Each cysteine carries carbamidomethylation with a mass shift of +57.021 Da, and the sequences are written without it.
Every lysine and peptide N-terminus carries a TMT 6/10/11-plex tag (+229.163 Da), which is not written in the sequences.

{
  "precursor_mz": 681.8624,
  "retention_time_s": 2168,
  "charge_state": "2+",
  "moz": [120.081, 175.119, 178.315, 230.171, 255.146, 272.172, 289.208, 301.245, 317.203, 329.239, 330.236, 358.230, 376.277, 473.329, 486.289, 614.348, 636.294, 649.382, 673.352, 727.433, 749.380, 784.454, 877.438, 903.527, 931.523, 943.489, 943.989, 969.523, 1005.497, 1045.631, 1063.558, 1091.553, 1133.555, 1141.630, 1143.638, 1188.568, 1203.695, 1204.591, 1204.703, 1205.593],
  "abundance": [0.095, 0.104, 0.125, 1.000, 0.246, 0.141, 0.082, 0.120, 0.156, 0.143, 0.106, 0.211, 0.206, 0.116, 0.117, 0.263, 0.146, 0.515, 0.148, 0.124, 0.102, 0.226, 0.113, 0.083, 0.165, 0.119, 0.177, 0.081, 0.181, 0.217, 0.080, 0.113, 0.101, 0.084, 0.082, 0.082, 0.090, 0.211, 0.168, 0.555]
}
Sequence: QQQIGFCPR
How sure: 99%
Mods: only the fixed ones
Error: +1.9 ppm
Explained intensity: 52%
Bond coverage: 8 of 8
Peak annotations:
- F immonium, 120.081
- y1, 175.119
- intact tag, 230.171
- y2-NH3, 255.146
- y2, 272.172
- a1, 330.236
- b1, 358.230
- b2, 486.289
- b3, 614.348
- y5, 636.294
- p-NH3^2, 673.352
- b4, 727.433
- y6, 749.380
- b5, 784.454
- y7, 877.438
- a6, 903.527
- b6, 931.523
- y8, 1005.497
- a7, 1063.558
- b7, 1091.553

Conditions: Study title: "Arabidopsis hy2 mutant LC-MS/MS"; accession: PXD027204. Sample species: Arabidopsis thaliana. Recorded for this sample: strain: Col-4; material: seedlings; genotype: wild type; medium: half-strength Murashige and Skoog, 1% sucrose, agar; fraction: 5. Protein cleavage by trypsin. Fragment spectra were generated by HCD and measured on Orbitrap Fusion Lumos.